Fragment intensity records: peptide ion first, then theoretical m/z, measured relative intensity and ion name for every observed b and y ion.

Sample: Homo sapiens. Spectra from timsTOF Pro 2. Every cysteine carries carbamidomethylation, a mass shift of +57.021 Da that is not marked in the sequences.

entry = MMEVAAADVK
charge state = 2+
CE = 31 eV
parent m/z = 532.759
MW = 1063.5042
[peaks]
802.43 [100](y8) 574.32 [93](y6) 673.39 [81](y7) 392.13 [76](b3) 263.09 [74](b2) 503.28 [50](y5)
432.25 [41](y4) 933.47 [36](y9) 361.21 [31](y3) 246.18 [17](y2) 562.24 [11](b5) 491.20 [10](b4)
819.34 [4](b8) 633.27 [3](b6)

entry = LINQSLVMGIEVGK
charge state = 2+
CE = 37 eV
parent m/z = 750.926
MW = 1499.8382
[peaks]
469.28 [100](b4) 341.22 [34](b3) 227.18 [25](b2) 1032.58 [19](y10) 733.39 [11](y7) 832.46 [8](y8)
1274.68 [3](y12) 1160.63 [3](y11)

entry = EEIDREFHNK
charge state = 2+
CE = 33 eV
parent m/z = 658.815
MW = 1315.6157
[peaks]
398.21 [100](y3) 830.43 [76](y6) 545.28 [69](y4) 772.35 [69](b6) 919.42 [65](b7) 261.16 [45](y2)
487.20 [44](b4) 1056.47 [42](b8) 1058.54 [42](y8)

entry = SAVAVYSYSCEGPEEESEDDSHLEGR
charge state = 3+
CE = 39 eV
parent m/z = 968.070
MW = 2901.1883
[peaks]
428.25 [100](b5) 572.75 [80](y10^2) 258.14 [78](b3) 843.35 [71](y15^2) 1112.93 [49](y19^2) 329.18 [46](b4)
637.27 [42](y11^2) 1237.98 [20](y21^2) 928.44 [17](b9)

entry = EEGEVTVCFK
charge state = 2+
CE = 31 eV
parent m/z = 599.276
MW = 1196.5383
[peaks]
553.28 [100](y4) 654.33 [59](y5) 454.21 [41](y3) 259.09 [30](b2) 753.40 [20](y6) 445.16 [10](b4)
744.34 [9](b7) 939.46 [9](y8)

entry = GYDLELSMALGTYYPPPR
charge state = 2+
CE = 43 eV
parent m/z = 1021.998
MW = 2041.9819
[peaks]
578.25 [100](b5) 466.28 [94](y4) 369.22 [62](y3) 950.47 [62](y8) 449.20 [61](b4) 629.34 [59](y5)
980.44 [51](b9) 893.45 [38](y7) 1134.59 [36](y10) 336.12 [27](b3) 792.40 [26](y6) 1150.54 [26](b11)
778.36 [21](b7) 1093.52 [20](b10) 1265.63 [20](y11) 691.33 [11](b6) 1063.56 [11](y9) 1251.59 [10](b12)

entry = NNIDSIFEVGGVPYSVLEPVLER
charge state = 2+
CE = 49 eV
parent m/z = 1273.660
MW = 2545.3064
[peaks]
613.37 [100](y5) 933.43 [98](b8) 657.32 [91](b6) 1089.52 [86](b10) 417.25 [64](y3) 804.39 [48](b7)
1032.50 [27](b9)